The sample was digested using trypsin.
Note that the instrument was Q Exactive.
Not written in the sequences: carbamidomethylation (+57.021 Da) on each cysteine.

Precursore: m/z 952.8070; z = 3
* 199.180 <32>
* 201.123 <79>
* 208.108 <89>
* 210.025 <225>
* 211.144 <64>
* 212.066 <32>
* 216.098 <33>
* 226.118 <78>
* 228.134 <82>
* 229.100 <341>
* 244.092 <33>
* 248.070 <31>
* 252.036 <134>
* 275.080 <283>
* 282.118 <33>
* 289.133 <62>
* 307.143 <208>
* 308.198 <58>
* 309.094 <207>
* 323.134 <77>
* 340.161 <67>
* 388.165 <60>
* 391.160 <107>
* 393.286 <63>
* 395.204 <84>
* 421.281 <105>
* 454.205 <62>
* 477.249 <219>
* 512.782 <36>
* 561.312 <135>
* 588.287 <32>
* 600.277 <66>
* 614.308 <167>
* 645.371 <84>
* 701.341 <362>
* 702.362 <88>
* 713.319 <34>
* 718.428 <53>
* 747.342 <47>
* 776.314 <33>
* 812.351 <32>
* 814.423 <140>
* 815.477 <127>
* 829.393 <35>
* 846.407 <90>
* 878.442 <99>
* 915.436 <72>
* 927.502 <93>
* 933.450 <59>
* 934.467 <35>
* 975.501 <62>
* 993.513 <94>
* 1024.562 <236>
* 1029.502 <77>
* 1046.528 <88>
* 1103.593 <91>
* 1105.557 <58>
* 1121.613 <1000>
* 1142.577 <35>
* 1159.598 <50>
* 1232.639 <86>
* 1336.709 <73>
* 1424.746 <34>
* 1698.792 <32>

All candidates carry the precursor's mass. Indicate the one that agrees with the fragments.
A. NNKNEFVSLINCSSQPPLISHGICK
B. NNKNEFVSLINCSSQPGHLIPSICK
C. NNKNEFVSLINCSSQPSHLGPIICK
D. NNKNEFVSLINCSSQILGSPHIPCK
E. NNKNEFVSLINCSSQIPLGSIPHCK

Best fit: A
For the b and y ions, the match counts are 17 for A, 12 for B, 12 for C, 10 for D and 10 for E.

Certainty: firm, 99%
Explained peaks: 201.123: int. SL; 211.144: int. PL; 212.066: b2-NH3; 216.098: int. SQ; 226.118: int. QP; 228.134: int. IN; 244.092: int. NE; 248.070: int. CS; 275.080: int. NC; 282.118: int. SHG; 289.133: y2-H2O; 307.143: y2; 308.198: int. PPL; 340.161: b3-NH3; 388.165: int. INC; 391.160: int. NEF; 395.204: int. ISHG; 421.281: int. PPLI; 454.205: b4-NH3; 477.249: y4; 512.782: y9(2+); 561.312: y10(2+); 600.277: b5; 614.308: y5; 645.371: int. PPLISH; 701.341: y6; 747.342: b6; 814.423: y7; 829.393: b7-NH3; 846.407: b7; 915.436: b8-H2O; 927.502: y8; 933.450: b8; 1024.562: y9; 1029.502: b9-NH3; 1046.528: b9; 1103.593: y10-H2O; 1121.613: y10; 1142.577: b10-NH3; 1159.598: b10; 1232.639: y11-NH3; 1336.709: y12